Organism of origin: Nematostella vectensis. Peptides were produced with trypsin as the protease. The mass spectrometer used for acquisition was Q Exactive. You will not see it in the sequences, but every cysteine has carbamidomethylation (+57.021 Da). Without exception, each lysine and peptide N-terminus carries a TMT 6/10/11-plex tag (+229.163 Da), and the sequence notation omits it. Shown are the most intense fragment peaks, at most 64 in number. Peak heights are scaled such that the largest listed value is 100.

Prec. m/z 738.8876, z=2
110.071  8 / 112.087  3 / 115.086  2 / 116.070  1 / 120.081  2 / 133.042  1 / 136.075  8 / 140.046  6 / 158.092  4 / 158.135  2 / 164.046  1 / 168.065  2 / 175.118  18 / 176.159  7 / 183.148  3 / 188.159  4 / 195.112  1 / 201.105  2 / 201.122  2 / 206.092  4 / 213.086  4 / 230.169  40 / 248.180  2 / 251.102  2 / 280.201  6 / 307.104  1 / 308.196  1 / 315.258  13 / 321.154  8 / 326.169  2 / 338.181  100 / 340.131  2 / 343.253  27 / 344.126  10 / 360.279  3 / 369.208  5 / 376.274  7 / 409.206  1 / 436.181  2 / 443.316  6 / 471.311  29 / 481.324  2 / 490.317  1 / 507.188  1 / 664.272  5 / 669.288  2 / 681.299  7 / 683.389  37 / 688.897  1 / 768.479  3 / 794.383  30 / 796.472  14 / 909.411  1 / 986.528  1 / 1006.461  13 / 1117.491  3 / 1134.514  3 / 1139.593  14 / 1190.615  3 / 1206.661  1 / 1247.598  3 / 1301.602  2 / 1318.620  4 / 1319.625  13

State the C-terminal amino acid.
Arginine, symbol R.

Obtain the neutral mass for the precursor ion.
1475.761 Da, obtained as 2 × (m/z − 1.00728).

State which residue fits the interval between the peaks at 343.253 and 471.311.
A gap of 128.058 fits glutamine (Q), residue mass 128.059.

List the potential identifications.
LQPDIPMDYR
ID confidence: 99%

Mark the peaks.
y2 338.181; tag ion 230.169; b4 683.389; y6 794.383; b2 471.311; b1 343.253; y1 175.118; b8 1139.593; b5 796.472; y8 1006.461; a1 315.258; PMD internal 344.126; y2-17 321.154; Y immonium 136.075; y5 681.299; a2 443.316; y5-17 664.272; y1-17 158.092; PD internal 213.086; y9 1134.514; y9-17 1117.491; R-17 immonium 112.087; a5 768.479; PDI internal 326.169; PDIPMD internal 669.288; y3-17 436.181; PMDY internal 507.188; y7 909.411

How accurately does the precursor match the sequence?
We calculate m/z 738.8895, so the error is -2.6 ppm.

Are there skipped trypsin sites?
No missed sites.

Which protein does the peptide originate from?
Uncharacterized protein (NEMVEDRAFT_v1g20232, A7S157), residues 833 to 842.

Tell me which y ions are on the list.
y1, y2, y5, y6, y7, y8 and y9.